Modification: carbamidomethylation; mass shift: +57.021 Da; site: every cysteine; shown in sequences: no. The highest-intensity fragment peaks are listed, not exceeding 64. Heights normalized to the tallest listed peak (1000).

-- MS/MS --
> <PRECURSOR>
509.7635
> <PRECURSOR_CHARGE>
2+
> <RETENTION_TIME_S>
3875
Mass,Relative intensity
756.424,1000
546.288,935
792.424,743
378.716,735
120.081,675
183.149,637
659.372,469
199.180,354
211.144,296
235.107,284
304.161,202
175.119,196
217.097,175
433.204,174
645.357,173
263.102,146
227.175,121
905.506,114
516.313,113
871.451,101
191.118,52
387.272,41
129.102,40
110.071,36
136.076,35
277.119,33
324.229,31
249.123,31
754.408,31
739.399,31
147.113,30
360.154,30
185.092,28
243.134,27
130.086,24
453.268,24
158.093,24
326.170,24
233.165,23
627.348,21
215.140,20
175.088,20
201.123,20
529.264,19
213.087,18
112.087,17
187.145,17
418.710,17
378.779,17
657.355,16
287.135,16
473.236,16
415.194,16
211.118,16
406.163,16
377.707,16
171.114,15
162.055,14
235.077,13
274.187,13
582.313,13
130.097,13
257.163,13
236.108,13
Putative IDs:
* FDPIIEER: very strong
Chemical formula: C46H71N11O15
Precursor mass error: -0.7 ppm
Explained intensity: 77%
Species: Mus musculus
Measured neutral mass: 1017.512 Da
Order not fixed by the main ion series: none
Peak assignments: imm(R-NH3) at 112.087, imm(F) at 120.081, y_1-NH3 at 158.093, y_1 at 175.119, internal PI-CO at 183.149, internal DP-CO at 185.092, internal II-CO at 199.180, internal PI at 211.144, internal DP at 213.087, internal IE-CO at 215.140, internal II at 227.175, a_2 at 235.107, internal IE at 243.134, b_2 at 263.102, y_2-NH3 at 287.135, y_2 at 304.161, internal PII at 324.229, internal DPI at 326.170, b_3 at 360.154, y_6++ at 378.716, y_3-H2O at 415.194, y_3 at 433.204, internal PIIE at 453.268, b_4 at 473.236, y_4-NH3 at 529.264, y_4 at 546.288, internal PIIEE at 582.313, y_5 at 659.372, y_6-NH3 at 739.399, y_6 at 756.424, y_7 at 871.451

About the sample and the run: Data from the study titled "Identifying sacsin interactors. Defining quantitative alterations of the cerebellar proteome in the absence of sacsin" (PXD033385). The study's record names Homo sapiens and Mus musculus. Recorded for this sample: strain: C57BL/6; material: cerebellum; genotype: Sacs knockout; extract: whole tissue lysate (8 M urea); method: Orbitrap Exploris 480. Protease for the digest: trypsin. Tandem mass spectra were obtained by HCD.